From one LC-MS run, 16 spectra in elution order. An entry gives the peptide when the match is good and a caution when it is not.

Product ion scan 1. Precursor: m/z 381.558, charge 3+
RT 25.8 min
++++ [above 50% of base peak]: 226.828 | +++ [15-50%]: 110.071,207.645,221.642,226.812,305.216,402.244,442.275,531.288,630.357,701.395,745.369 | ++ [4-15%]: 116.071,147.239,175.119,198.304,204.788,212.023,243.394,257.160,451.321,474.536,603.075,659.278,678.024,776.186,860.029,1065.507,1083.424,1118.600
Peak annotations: 110.071 imm. H | 175.119 y1 | 221.642 b1++ | 257.160 b2++ | 305.216 intact tag | 402.244 y3 | 442.275 b1 | 531.288 y4 | 630.357 y5 | 701.395 y6
Candidates: {"[TMTpro]-HAVEQVR": "fairly high"}
Bonds covered: 5 of 6 | Residues the ladder does not order: Q5-V6

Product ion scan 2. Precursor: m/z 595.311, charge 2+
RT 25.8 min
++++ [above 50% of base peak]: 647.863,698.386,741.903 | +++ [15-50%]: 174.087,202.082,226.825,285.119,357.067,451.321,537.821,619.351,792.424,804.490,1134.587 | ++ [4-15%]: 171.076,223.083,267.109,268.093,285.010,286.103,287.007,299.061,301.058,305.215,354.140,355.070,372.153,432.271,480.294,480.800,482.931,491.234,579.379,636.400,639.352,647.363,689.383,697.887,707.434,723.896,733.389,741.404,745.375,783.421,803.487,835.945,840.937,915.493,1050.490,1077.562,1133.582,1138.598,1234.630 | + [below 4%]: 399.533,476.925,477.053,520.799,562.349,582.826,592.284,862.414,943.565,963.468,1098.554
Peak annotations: none
Candidates: not identified

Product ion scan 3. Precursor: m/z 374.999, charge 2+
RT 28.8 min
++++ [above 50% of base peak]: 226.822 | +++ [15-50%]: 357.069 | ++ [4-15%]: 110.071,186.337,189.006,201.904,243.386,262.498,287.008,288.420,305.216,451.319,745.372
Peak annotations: none
Candidates: no confident match

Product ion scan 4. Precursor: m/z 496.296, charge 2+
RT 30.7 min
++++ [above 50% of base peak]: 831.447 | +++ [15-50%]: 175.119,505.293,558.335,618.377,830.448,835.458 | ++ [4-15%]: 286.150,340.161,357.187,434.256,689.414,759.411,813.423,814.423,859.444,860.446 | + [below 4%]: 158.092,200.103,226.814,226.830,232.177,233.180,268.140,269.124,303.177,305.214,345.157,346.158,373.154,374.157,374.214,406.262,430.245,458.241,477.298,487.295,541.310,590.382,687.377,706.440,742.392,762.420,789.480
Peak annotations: none
Candidates: no confident match

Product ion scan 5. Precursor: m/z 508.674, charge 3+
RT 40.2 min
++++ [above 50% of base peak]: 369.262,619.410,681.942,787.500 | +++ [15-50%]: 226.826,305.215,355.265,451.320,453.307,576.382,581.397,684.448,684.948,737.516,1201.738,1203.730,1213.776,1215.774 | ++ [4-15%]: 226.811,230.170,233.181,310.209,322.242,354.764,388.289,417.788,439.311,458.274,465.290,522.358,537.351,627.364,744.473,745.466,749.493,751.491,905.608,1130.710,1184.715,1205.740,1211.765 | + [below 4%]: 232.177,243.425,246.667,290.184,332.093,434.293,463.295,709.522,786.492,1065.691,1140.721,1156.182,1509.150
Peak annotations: none
Candidates: unassigned

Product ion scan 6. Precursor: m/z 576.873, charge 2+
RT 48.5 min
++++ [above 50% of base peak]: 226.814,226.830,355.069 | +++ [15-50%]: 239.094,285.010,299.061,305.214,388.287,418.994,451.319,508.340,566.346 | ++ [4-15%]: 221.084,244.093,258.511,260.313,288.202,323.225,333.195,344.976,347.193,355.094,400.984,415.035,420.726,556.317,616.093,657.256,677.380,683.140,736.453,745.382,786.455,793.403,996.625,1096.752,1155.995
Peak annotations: none
Candidates: unassigned

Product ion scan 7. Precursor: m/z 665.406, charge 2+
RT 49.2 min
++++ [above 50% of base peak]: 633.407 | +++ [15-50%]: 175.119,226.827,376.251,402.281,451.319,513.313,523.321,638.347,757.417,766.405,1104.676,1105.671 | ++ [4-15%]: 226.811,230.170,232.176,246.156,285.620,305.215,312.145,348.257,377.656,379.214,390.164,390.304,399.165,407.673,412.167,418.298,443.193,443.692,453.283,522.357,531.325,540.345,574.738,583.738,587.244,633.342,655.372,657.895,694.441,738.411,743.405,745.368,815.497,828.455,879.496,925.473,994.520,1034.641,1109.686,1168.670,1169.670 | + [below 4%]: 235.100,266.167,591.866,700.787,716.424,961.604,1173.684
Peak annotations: none
Candidates: unknown

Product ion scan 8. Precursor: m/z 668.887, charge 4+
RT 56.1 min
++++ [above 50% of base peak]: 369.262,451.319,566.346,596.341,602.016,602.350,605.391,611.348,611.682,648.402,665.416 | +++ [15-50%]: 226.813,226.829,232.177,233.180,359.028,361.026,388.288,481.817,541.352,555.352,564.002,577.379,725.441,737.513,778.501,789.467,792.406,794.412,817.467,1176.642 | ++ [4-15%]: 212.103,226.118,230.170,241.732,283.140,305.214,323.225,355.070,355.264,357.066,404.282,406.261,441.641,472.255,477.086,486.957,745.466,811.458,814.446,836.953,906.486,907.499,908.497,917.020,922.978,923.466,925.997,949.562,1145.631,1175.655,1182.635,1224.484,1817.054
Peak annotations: none
Candidates: none found

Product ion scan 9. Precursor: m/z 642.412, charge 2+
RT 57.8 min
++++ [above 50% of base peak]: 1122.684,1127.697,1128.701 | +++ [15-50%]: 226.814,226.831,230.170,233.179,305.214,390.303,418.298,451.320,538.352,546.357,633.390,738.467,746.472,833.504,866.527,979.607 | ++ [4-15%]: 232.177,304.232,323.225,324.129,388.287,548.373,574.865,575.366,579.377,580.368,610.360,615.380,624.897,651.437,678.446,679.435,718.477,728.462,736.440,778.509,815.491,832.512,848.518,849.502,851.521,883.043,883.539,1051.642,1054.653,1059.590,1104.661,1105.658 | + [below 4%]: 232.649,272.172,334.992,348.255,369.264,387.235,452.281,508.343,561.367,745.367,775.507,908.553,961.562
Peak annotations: none
Candidates: unassigned

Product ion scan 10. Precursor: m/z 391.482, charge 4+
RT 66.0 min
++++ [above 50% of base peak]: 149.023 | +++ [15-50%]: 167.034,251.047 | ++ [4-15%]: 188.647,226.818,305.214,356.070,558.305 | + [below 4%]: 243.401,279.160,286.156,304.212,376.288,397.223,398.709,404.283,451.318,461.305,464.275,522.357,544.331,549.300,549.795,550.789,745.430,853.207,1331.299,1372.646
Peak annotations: none
Candidates: unidentified

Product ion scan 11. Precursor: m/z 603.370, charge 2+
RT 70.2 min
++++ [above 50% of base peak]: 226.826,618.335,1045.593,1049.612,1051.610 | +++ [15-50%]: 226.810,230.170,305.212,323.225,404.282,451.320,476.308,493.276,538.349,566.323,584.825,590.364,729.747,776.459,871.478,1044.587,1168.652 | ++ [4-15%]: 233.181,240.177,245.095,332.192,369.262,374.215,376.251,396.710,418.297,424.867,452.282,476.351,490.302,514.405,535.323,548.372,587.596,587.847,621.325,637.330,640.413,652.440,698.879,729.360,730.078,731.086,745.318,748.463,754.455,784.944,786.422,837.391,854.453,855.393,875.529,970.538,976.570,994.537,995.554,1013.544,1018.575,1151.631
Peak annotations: 305.212 intact tag | 452.282 b1 | 566.323 b2 | 640.413 y6 | 748.463 a4 | 754.455 y7 | 776.459 b4 | 875.529 b5
Candidates: {"[TMTpro]-FNPLVVGR": "low"}

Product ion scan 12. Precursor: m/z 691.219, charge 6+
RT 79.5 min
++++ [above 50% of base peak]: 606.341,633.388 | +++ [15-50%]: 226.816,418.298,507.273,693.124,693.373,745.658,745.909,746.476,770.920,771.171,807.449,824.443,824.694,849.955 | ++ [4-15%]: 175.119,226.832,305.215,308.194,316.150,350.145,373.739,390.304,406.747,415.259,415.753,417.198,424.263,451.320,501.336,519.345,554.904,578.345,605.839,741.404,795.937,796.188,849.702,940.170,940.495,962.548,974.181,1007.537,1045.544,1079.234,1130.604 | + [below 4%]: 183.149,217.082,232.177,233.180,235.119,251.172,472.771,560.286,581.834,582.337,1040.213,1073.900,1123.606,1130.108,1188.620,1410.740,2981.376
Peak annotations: none
Candidates: unidentified

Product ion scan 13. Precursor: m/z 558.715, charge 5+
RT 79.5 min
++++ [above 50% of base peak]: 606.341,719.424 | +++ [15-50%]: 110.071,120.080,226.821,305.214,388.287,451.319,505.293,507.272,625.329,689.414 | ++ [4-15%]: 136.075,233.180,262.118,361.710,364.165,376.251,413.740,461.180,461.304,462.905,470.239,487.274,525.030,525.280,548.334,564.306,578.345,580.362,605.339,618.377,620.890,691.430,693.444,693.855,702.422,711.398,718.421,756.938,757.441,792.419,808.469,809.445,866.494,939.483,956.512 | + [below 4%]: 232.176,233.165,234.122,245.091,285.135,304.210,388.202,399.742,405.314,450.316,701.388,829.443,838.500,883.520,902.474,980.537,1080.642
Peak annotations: none
Candidates: unidentified

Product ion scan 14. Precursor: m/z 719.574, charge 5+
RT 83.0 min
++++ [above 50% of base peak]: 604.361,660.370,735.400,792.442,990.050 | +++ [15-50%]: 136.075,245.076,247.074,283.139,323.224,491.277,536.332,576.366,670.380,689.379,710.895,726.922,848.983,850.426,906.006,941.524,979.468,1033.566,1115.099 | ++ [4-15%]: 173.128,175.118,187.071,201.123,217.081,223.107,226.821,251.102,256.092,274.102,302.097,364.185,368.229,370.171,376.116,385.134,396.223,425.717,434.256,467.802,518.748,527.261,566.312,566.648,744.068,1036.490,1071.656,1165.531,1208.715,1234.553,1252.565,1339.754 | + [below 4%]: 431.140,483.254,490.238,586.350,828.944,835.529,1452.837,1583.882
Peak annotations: none
Candidates: unidentified

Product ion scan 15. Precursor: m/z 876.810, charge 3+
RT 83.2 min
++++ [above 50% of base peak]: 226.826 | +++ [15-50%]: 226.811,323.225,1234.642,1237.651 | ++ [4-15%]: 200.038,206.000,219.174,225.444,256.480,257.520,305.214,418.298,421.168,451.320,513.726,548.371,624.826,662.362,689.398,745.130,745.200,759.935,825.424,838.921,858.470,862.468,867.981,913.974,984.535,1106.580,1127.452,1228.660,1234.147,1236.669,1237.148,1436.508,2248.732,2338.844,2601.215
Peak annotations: none
Candidates: no confident match

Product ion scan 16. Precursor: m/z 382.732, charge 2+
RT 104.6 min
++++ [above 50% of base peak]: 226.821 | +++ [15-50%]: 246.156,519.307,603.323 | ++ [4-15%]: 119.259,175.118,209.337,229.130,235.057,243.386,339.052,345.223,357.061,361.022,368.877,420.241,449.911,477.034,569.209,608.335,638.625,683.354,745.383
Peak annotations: none
Candidates: none found

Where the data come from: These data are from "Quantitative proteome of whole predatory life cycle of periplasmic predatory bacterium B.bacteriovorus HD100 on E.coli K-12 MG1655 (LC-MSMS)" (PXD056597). Organism of origin: Bdellovibrio bacteriovorus HD100. Experimental condition: strain: HD100 and K-12 MG1655; material: cell pellet; genotype: wild type; medium: Ca/HEPES buffer. Enzyme used for proteolysis: trypsin. MS instrument: Orbitrap Fusion Lumos.